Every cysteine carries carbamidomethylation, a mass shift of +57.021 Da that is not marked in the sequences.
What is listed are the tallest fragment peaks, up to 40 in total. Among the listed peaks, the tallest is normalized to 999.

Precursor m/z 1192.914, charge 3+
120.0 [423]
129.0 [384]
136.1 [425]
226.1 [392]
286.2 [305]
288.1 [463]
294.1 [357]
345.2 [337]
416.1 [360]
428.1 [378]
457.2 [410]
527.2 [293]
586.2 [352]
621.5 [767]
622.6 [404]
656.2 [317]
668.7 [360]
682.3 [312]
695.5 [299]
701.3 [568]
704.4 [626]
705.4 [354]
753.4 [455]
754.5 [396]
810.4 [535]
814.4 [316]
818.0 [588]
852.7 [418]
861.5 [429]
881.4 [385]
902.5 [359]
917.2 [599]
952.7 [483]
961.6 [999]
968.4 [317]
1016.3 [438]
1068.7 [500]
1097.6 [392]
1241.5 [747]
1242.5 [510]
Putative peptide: KPEPTSAVASEFYVQSEALTSLPQSDIDEYFK
Assignment confidence: secure, 99%
PTMs: none
Molecular formula: C161H242N36O56
Share of listed intensity explained: 61%
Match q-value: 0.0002
Protein match: ATP-dependent RNA helicase DBP3 (DBP3, P20447)
Location: 65-96
Taxon: Saccharomyces cerevisiae
Precursor neutral mass: 3575.720 Da
Peak labels:
F immonium	120.0
Y immonium	136.1
b(2)	226.1
y(2)	294.1
y(3)	457.2
y(4)	586.2
y(10)(2+)	621.5
b(13)-18(2+)	695.5
y(5)	701.3
b(13)(2+)	704.4
b(8)	810.4
y(6)	814.4
b(15)(2+)	818.0
b(16)(2+)	861.5
b(9)	881.4
b(18)(2+)	961.6
b(10)	968.4
y(8)	1016.3
b(20)(2+)	1068.7
b(11)	1097.6
y(10)	1241.5
y(10) iso1	1242.5

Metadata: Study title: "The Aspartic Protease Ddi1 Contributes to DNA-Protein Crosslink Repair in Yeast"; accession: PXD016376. The analysed material came from Saccharomyces cerevisiae. Conditions of this sample: material: chromatin fraction. Proteolytic enzyme: trypsin. The peptide ions were fragmented by HCD; the mass spectrometer was Orbitrap Fusion. Fragment m/z values are accurate only to about 0.5.